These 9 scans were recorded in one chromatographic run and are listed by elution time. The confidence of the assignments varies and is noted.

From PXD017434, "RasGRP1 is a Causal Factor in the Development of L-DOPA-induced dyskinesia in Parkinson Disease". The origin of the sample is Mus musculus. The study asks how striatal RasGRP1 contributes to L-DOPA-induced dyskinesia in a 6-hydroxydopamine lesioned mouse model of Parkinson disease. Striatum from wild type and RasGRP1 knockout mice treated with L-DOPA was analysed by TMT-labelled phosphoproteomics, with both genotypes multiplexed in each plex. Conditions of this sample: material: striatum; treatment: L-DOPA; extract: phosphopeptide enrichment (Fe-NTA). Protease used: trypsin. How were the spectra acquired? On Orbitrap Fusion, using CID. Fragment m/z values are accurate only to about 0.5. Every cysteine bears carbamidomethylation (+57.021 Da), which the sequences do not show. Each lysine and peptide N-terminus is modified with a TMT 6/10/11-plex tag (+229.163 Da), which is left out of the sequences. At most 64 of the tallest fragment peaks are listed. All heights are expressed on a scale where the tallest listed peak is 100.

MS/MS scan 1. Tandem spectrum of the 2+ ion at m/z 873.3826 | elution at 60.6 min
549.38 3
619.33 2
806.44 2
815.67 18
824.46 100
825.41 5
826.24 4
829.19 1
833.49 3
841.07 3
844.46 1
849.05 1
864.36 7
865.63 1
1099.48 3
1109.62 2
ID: SYS(+79.97)TESYGASQTR - 0.30; S(+79.97)YSTESYGASQTR - 0.25
Too few site-determining ions to place the modification firmly.
Neutral mass: 1744.751 Da
Peak assignments for the leading candidate: 549.38 is b3-H3PO4, 824.46 is parent-H3PO4^2, 864.36 is parent-H2O^2

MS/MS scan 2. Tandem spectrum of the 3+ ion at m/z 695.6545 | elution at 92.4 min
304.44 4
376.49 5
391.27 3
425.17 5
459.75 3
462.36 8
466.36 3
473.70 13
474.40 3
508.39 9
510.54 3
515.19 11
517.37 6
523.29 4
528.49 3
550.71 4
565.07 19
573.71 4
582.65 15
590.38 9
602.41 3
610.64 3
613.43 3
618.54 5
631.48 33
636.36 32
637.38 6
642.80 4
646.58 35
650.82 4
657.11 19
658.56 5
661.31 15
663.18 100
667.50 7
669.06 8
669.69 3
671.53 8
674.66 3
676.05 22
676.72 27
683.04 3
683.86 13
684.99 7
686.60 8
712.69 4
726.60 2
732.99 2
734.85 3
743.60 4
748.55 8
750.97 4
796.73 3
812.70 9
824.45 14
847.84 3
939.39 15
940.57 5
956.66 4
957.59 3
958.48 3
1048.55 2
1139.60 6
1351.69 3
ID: S(+79.97)HSLPN(+0.98)SLDYAQASER - 0.80
Neutral mass: 2083.942 Da
Peak assignments: 391.27 is y3, 462.36 is y4, 473.70 is b6^2, 508.39 is b7-H2O^2, 523.29 is b3-H3PO4, 565.07 is b8-H2O^2, 582.65 is b9-H3PO4^2, 590.38 is y5, 631.48 is b9^2, 636.36 is b4-H3PO4, 637.38 is b4-H3PO4 iso1, 661.31 is y6, 663.18 is parent-H3PO4^3, 676.72 is y12^2, 732.99 is y13^2, 748.55 is b11^2, 812.70 is b12^2, 824.45 is y7, 847.84 is b13^2, 939.39 is y8, 940.57 is y8 iso1, 1048.55 is b8-H3PO4, 1139.60 is y10, 1351.69 is y12

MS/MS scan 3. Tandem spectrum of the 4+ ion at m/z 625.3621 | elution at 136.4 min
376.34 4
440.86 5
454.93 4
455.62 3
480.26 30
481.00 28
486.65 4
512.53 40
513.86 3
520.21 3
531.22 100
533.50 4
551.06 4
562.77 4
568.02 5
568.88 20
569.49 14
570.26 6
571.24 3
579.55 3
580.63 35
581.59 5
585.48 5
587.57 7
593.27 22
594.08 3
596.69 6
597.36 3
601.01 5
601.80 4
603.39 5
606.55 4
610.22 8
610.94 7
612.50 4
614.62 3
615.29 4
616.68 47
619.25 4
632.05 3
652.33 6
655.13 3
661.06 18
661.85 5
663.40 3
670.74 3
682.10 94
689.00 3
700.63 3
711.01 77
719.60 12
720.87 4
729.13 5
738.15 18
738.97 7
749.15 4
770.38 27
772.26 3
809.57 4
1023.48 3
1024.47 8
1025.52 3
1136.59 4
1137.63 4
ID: GISQT(+79.97)NLITTVTPEKK at M+1 - 0.75; GIS(+79.97)QTNLITTVTPEKK at M+1 - 0.20
Too few site-determining ions to place the modification firmly.
Neutral mass: 2497.419 Da (M+1 peak)
Peak assignments for the leading candidate: 376.34 is y1, 480.26 is y4^2, 512.53 is b7^2, 531.22 is y5^2, 568.88 is b8^2, 580.63 is y6^2, 597.36 is b4-H2O, 615.29 is b4, 661.06 is b10-H2O^2, 719.60 is b11^2, 738.15 is y9^2, 770.38 is b12^2, 1023.48 is b7, 1136.59 is b8

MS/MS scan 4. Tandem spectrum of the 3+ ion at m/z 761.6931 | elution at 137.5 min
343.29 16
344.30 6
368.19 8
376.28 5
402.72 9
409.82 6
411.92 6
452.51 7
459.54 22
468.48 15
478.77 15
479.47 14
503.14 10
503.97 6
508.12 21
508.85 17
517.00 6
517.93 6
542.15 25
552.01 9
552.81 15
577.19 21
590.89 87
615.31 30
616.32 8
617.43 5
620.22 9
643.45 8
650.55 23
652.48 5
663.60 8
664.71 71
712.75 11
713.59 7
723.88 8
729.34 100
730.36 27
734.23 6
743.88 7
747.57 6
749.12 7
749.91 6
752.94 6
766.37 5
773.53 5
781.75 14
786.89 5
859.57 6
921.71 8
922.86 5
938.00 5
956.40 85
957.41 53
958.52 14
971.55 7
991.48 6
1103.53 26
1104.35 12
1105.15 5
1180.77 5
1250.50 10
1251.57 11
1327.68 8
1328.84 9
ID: ALS(+79.97)HDSIFFPESGQDPAR - 0.75; ALSHDS(+79.97)IFFPESGQDPAR - 0.25
Too few site-determining ions to place the modification firmly.
From protein: Capping protein inhibiting regulator of actin like (Cracdl, E9Q3M9); Neutral mass: 2282.057 Da
Peak assignments for the leading candidate: 343.29 is y3, 368.19 is b5-H3PO4^2, 411.92 is b6-H3PO4^2, 468.48 is b7-H3PO4^2, 478.77 is y9^2, 542.15 is b8-H3PO4^2, 590.89 is b8^2, 615.31 is b9-H3PO4^2, 643.45 is y6, 664.71 is b9^2, 712.75 is b10^2, 729.34 is parent-H3PO4^3, 859.57 is y8, 956.40 is y9, 957.41 is y9 iso1, 1103.53 is y10, 1104.35 is y10 iso1, 1180.77 is b8, 1250.50 is y11, 1327.68 is b9

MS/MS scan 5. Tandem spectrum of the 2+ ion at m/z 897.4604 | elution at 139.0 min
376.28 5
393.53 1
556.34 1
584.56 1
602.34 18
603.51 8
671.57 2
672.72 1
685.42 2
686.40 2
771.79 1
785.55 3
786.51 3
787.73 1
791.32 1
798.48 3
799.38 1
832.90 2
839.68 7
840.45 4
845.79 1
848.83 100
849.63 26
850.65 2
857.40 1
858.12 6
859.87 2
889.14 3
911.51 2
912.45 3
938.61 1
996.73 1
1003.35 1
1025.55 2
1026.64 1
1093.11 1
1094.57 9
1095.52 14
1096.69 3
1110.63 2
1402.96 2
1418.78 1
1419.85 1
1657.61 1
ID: YYEILNS(+79.97)PEK - 0.99
Mods: phosphorylation on S7; Elemental formula: C74[13C]8H127N14[15N]2O26P; Calculated monoisotopic mass: 1792.9054 Da; Error: +0.5 ppm; Share of listed intensity explained: 61%; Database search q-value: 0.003; Neutral mass: 1792.906 Da
Peak assignments: 376.28 is y1, 556.34 is b2, 602.34 is y3, 603.51 is y3 iso1, 685.42 is b3, 785.55 is y5-H3PO4, 798.48 is b4, 799.38 is b4 iso1, 848.83 is parent-H3PO4^2, 911.51 is b5, 1025.55 is b6, 1026.64 is b6 iso1, 1094.57 is b7-H3PO4

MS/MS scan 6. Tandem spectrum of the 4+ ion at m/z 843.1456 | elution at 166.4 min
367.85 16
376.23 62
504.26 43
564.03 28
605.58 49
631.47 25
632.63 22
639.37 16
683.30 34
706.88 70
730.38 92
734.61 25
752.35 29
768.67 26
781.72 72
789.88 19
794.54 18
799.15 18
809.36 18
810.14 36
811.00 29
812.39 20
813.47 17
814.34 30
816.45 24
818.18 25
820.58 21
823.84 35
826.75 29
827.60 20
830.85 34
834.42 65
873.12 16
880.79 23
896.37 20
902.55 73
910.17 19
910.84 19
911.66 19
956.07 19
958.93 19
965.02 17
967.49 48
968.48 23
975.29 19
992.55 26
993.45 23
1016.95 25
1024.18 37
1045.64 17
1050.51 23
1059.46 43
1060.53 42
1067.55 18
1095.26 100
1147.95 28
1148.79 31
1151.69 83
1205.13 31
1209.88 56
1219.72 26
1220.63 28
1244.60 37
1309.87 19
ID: SEPSS(+79.97)PDHGSSAIEQDLAALDAEM(+15.99)TQK at M+1 - 0.65; SEPS(+79.97)SPDHGSSAIEQDLAALDAEM(+15.99)TQK at M+1 - 0.15; S(+79.97)EPSSPDHGSSAIEQDLAALDAEM(+15.99)TQK at M+1 - 0.05; SEPSSPDHGSS(+79.97)AIEQDLAALDAEM(+15.99)TQK at M+1 - 0.05
Too few site-determining ions to place the modification firmly.
Neutral mass: 3368.553 Da (M+1 peak)
Peak assignments for the leading candidate: 376.23 is y1, 504.26 is y2, 605.58 is y3, 752.35 is y4, 781.72 is b13^2, 967.49 is b16^2, 975.29 is y25^3 or b17-H3PO4^2, 1024.18 is b17^2, 1050.51 is b18-H2O^2 or y7-NH3, 1059.46 is b18^2, 1067.55 is y7, 1095.26 is b19^2, 1151.69 is b20^2, 1244.60 is b22^2

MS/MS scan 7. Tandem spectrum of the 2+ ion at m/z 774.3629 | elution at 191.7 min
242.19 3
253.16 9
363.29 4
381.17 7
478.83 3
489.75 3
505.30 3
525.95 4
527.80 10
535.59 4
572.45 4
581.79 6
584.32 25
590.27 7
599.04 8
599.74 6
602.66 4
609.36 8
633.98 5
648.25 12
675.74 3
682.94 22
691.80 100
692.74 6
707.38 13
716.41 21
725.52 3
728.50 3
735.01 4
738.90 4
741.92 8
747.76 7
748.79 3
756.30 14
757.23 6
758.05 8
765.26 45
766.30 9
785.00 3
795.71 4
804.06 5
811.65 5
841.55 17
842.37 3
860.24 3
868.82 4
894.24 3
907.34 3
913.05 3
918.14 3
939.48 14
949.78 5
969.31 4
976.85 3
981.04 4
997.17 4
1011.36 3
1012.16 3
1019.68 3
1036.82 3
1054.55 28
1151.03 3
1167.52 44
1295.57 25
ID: DLNS(+79.97)SIDLQSF - 0.70; DLNSS(+79.97)IDLQSF - 0.25
Too few site-determining ions to place the modification firmly.
From protein: Ras/Rap GTPase-activating protein SynGAP (Syngap1, F6SEU4); Neutral mass: 1546.711 Da
Peak assignments for the leading candidate: 253.16 is y2, 363.29 is y3-H2O, 381.17 is y3, 572.45 is b3, 609.36 is y5, 728.50 is b5-H3PO4, 765.26 is parent-H2O^2, 841.55 is b6-H3PO4, 842.37 is b6-H3PO4 iso1, 939.48 is b6, 1054.55 is b7, 1167.52 is b8, 1295.57 is b9

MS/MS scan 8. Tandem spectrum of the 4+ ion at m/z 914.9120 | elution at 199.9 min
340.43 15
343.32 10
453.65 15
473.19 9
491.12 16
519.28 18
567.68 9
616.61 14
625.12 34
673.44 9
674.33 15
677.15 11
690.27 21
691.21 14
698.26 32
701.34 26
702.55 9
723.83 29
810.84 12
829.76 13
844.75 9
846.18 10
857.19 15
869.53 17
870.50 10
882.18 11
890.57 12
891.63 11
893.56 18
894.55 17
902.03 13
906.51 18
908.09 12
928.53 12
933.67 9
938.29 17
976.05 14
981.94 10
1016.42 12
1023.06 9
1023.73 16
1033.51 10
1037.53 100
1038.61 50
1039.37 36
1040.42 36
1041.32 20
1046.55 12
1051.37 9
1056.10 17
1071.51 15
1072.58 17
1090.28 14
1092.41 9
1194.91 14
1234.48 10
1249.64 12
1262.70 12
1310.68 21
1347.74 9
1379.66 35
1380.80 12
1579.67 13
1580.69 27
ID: LYQSAGGMPGGMPGGFPGGGAPPS(+79.97)GGASSGPTIEEVD at M+1 - 0.30; LYQSAGGMPGGMPGGFPGGGAPPSGGASS(+79.97)GPTIEEVD at M+1 - 0.10; LYQSAGGMPGGMPGGFPGGGAPPSGGASSGPT(+79.97)IEEVD at M+1 - 0.10
Too few site-determining ions to place the modification firmly.
Neutral mass: 3655.619 Da (M+1 peak)
Peak assignments for the leading candidate: 343.32 is b1, 473.19 is y4-H2O, 491.12 is y4, 625.12 is b11^2, 890.57 is parent-H3PO4^4, 906.51 is b7, 1033.51 is y10, 1037.53 is b8, 1038.61 is b8 iso1, 1379.66 is b12, 1380.80 is b12 iso1, 1579.67 is y16

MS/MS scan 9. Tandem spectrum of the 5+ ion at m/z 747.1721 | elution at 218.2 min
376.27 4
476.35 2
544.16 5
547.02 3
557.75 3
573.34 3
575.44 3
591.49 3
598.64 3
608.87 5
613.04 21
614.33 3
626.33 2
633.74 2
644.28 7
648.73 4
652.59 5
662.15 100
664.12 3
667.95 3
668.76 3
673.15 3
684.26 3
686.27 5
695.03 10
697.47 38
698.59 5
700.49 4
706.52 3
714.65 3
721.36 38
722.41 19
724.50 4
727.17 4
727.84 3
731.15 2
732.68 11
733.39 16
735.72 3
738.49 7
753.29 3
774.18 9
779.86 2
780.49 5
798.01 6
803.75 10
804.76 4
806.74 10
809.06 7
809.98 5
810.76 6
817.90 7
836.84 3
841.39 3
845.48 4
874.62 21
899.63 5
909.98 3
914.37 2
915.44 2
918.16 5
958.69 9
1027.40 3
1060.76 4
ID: GAS(+79.97)PVPESSLTADLLSVDAFAAPSPASTAS(+79.97)PAK at M+1 - 0.35; GAS(+79.97)PVPESSLTADLLSVDAFAAPS(+79.97)PASTASPAK at M+1 - 0.10; GAS(+79.97)PVPESSLTADLLSVDAFAAPSPAS(+79.97)TASPAK at M+1 - 0.05; GASPVPES(+79.97)SLTADLLSVDAFAAPSPASTAS(+79.97)PAK at M+1 - 0.05
Too few site-determining ions to place the modification firmly.
Neutral mass: 3730.824 Da (M+1 peak)
Peak assignments for the leading candidate: 376.27 is y1, 662.15 is y11^2, 697.47 is y12^2, 721.36 is b5, 722.41 is b5 iso1, 732.68 is y13^2, 806.74 is y14^2, 874.62 is b15^2, 958.69 is b17-H2O^2